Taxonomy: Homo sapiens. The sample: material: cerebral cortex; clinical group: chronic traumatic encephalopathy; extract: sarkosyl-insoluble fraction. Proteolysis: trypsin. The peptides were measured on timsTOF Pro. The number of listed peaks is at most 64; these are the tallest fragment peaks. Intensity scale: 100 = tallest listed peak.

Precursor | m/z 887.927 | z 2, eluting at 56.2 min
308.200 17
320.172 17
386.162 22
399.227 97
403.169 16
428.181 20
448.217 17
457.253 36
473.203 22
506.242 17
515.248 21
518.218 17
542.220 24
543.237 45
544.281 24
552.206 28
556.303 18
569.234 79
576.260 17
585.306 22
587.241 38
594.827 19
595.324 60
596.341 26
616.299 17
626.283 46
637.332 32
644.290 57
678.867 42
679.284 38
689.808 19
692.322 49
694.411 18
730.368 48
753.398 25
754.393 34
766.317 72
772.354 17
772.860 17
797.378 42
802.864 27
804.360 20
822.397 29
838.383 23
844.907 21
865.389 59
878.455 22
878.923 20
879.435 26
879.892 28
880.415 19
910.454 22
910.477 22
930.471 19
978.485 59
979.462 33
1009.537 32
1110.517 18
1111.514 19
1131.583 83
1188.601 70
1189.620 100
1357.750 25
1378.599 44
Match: SPNSSNPIIVSC[+71.0371]GWDK
Chance of being right: 0.99
Modified residues: propionamide on C12
Molecular formula: C76H119N21O26S
Calculated mass: 1773.8356 Da
Intensity explained: 28%
Cleavages seen: 8 of 15
Organism: Homo sapiens
Precursor neutral mass: 1773.839 Da
Residues the ladder does not order: S1-S4, P7-I8, C12-G13, W14-K16
Identified fragments:
448.217: y3
679.284: y5
766.317: y6
865.389: y7
978.485: y8
1188.601: y10
386.162: b4
473.203: b5
587.241: b6
797.378: b8
910.454: b9
1009.537: b10
569.234: b6-H2O
878.923: prec-H2O(2+)